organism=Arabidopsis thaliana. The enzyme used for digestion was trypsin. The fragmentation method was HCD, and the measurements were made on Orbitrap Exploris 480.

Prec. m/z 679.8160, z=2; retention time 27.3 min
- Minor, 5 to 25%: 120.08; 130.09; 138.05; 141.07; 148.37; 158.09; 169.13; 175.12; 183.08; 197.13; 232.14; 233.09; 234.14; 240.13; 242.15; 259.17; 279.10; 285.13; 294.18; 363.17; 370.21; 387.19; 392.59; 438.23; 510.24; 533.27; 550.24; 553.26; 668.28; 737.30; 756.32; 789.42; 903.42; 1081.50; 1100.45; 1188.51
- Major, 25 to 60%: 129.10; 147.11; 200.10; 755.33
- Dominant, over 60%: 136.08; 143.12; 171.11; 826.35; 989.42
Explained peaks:
m/z 120.08: F immonium
m/z 129.10: y1-H2O
m/z 130.09: y1-NH3
m/z 136.08: Y immonium
m/z 143.12: a2
m/z 147.11: y1
m/z 171.11: b2
m/z 200.10: int. AQ
m/z 234.14: y2
m/z 242.15: b3
m/z 363.17: int. AQY
m/z 370.21: b4
m/z 438.23: y4
m/z 533.27: b5
m/z 550.24: y10-H2O^2+
m/z 553.26: y5
m/z 668.28: y6
m/z 737.30: y7-H2O
m/z 826.35: y8
m/z 989.42: y9
m/z 1100.45: y10-NH3
m/z 1188.51: y11
What it could be: {"AVAQYASDDGFSK": "99%"}
Mods: none
Molecular formula: C59H87N15O22
Precursor error: +1.8 ppm
Backbone bonds with an ion: 9 of 12
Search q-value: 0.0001
Observed mass: 1357.617 Da
Stretches of unproven order: A1-V2, A6-S7, G10-F11